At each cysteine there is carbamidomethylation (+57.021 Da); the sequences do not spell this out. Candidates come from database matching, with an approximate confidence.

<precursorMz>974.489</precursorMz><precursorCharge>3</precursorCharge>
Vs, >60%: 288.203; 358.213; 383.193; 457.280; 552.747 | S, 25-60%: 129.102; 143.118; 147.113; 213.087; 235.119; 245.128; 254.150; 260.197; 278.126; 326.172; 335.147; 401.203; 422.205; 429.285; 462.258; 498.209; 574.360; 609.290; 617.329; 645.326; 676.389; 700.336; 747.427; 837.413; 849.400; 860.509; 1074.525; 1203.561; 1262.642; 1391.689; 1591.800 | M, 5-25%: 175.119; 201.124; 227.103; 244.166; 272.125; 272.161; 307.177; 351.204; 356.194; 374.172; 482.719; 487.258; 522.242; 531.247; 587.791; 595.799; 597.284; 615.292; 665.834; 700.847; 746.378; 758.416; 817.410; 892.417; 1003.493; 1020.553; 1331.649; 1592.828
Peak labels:
147.11 → y1
260.20 → y2
462.26 → y4
676.39 → y6
747.43 → y7
860.51 → y8
1020.55 → y9
1262.64 → y11
1391.69 → y12
1591.80 → y14
278.13 → b2
335.15 → b3
498.21 → b4
597.28 → b5
892.42 → b8
552.75 → b10 2+
609.29 → b11 2+
665.83 → b12 2+
1331.65 → b24 2+
129.10 → y1-H2O
700.34 → b13-H2O 2+
326.17 → PDI internal
Interpretation: (carb)-PHGYVSAHPDILSLENQCLATLSDLK
Estimated confidence: 0.99
Calculated monoisotopic mass: 2920.4389 Da
Matched intensity: 35%
Bonds covered: 17 of 25

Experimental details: Taxonomy: Homo sapiens. Conditions of this sample: clinical group: histologically normal; time: adult; material: monocytes; extract: basic reversed-phase peptide fractionation; method: basic reversed-phase fractionation, LTQ Orbitrap Elite; fraction: 23. Digestion: trypsin. Fragmentation: HCD.